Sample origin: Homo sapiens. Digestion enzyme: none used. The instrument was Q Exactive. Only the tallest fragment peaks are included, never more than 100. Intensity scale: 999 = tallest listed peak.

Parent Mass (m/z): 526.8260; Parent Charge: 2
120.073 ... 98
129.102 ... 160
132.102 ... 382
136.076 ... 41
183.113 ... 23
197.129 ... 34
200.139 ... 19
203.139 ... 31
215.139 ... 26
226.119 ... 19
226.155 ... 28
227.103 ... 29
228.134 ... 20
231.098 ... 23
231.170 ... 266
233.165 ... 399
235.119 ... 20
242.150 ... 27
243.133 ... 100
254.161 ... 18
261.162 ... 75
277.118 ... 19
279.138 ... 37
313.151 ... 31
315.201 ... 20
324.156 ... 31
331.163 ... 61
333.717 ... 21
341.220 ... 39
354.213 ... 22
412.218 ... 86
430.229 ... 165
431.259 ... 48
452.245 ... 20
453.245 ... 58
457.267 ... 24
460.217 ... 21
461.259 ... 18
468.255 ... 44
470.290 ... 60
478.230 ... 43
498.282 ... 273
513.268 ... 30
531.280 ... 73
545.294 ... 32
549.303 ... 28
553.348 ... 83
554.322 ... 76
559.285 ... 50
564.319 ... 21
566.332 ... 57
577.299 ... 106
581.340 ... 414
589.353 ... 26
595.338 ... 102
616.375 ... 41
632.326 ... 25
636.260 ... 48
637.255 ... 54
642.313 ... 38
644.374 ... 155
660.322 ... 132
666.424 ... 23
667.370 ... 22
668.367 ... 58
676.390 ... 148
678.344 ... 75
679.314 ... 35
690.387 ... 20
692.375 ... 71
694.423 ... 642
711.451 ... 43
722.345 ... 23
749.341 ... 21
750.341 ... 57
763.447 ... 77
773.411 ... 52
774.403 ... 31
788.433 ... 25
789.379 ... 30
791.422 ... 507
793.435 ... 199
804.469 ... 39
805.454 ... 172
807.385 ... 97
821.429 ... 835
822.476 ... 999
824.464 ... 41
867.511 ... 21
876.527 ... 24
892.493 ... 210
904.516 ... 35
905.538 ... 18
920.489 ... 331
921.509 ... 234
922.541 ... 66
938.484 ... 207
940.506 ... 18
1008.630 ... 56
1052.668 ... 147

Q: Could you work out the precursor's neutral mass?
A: 1051.637 Da, the result of (m/z minus 1.00728) times 2.

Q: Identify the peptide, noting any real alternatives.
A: KPQNLLQVL - firm

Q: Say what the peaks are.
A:
ion	m/z
y1	132.10
b4-NH3++	226.12
b2	226.16
y2	231.17
y3-H2O	341.22
b3	354.21
int PQNL	453.25
b4	468.26
a5	553.35
b5-NH3	564.32
int PQNLL	566.33
b5	581.34
b6	694.42
b7-H2O	804.47
b7-NH3	805.45
b7	822.48
b8-NH3	904.52
Probable co-eluting peptide: IFDSKVTEI, 2+, precursor 526.29. Ions: y4 461.26, y5 589.35, y6 676.39, y8 938.48